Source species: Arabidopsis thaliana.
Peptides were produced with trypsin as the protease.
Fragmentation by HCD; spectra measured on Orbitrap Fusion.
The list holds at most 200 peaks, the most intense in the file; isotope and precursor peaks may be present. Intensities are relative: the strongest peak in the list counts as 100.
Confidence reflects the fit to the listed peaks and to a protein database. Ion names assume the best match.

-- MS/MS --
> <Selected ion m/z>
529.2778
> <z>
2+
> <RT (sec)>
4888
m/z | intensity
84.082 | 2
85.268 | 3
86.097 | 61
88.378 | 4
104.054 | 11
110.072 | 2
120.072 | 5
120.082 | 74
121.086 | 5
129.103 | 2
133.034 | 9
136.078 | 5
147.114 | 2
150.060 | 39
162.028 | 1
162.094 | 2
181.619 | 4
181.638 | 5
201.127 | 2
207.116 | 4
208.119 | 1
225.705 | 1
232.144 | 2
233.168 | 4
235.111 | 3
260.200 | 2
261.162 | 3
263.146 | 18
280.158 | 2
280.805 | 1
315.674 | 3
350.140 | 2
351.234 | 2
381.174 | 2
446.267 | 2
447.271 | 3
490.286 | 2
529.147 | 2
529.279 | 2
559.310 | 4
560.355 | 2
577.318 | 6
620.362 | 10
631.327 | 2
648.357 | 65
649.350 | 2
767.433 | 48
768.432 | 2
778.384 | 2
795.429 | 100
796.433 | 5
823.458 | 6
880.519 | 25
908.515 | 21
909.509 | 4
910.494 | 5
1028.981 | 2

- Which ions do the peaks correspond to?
  150.060 y1 +M; 263.146 y2 +L; 490.286 b4; 577.318 b5 +S; 648.357 b6 +A; 795.429 b7 +F; 908.515 b8 +L; 559.310 b5-H2O; 280.158 b5-H2O++; 631.327 b6-NH3; 315.674 b6-H2O++; 620.362 a6; 767.433 a7; 880.519 a8; 207.116 internal AY-CO; 233.168 internal FL-CO; 235.111 internal AY; 261.162 internal FL; 86.097 Imm-L/I; 104.054 Imm-M; 120.082 Imm-F; 136.078 Imm-Y; 121.086 Imm-F 13C; 208.119 internal AY-CO 13C; 768.432 a7 13C; 796.433 b7 13C

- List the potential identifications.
  RVAYSAFLM
Probability: 99%